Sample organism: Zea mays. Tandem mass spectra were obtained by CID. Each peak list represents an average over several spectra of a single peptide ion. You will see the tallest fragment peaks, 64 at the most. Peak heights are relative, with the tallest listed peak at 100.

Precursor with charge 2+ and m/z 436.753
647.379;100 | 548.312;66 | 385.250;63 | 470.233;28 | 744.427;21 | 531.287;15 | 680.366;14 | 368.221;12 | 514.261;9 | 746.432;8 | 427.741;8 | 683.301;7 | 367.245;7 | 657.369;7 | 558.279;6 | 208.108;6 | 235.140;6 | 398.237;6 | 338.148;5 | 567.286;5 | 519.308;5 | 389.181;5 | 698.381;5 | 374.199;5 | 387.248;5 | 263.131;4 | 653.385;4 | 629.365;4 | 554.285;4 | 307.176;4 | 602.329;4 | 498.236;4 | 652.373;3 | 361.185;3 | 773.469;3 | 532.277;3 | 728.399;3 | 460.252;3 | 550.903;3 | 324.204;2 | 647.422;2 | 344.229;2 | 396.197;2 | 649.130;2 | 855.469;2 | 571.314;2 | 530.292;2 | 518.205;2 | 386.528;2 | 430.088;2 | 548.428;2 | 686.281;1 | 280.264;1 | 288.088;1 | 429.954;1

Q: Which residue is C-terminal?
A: R = arginine.

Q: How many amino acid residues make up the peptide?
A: It contains 7 residues.

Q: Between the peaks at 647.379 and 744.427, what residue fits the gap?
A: Gap: 97.048 | Match: proline (P) | Residue mass: 97.053

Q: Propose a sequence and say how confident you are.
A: QPVYPIR
Assignment confidence: 99%

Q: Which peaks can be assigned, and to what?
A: 208.108: b2-H2O+ | 235.140: int VY-CO | 263.131: int VY | 307.176: b3-H2O+ | 367.245: y3-H2O+ | 368.221: y3-NH3+ | 374.199: int YPI | 385.250: y3+ | 427.741: precursor-H2O++ | 470.233: b4-H2O+ | 531.287: y4-NH3+ | 548.312: y4+ | 567.286: b5-H2O+ | 647.379: y5+ | 680.366: b6-H2O+ | 698.381: b6+ | 744.427: y6+

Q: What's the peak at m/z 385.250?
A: Identity of m/z 385.250: y3+ - the last 3 residues (PIR), charge 1+.

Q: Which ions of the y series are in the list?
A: y3, y4, y5 and y6.